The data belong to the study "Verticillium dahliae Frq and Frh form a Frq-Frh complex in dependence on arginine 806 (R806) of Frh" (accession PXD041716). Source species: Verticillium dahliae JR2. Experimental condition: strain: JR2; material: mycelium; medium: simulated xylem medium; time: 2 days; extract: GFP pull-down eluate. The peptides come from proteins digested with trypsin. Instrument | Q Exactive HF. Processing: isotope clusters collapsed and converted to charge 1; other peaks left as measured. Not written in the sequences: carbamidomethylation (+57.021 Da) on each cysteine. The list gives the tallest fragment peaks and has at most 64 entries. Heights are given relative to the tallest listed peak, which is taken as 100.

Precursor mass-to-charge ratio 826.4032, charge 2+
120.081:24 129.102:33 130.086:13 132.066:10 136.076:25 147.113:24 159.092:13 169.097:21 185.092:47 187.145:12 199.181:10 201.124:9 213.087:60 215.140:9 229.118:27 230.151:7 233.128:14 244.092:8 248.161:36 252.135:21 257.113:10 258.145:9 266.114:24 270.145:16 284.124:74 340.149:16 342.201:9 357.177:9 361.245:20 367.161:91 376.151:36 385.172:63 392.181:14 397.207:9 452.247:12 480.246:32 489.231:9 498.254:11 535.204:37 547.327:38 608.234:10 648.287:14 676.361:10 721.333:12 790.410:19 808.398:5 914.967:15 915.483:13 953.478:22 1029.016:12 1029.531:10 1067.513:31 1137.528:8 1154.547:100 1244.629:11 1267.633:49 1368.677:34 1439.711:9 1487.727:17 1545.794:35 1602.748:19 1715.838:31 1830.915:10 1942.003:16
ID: DPATLSNYNEWITK, probability 99%
PTMs: none; Elemental formula: C74H110N18O25; Mass error: +1.8 ppm; Matched intensity: 68%; Bond coverage: 12 of 13; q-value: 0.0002; Source protein: Leukotriene A(4) hydrolase (BJF96_g2708, A0A2J8CB68); Position in protein: 5-18; Order taken from the database: D1-P2
Marked peaks: y1-18 129.102, y1-17 130.086, Imm-Y 136.076, y1 147.113, Imm-W 159.092, int(PA) 169.097, a2 185.092, int(TL-28) 187.145, int(LS) 201.124, b2 213.087, int(TL) 215.140, y2-18 230.151, int(NE) 244.092, y2 248.161, int(PAT-18) 252.135, b3-18 266.114, int(PAT) 270.145, b3 284.124, a4 357.177, y3 361.245, b4-18 367.161, b4 385.172, b5-18 480.246, b5 498.254, y4 547.327, y5 676.361, y6 790.410, y7 953.478, y8 1067.513, y9-17 1137.528, y9 1154.547, y10 1267.633, y11 1368.677, y12 1439.711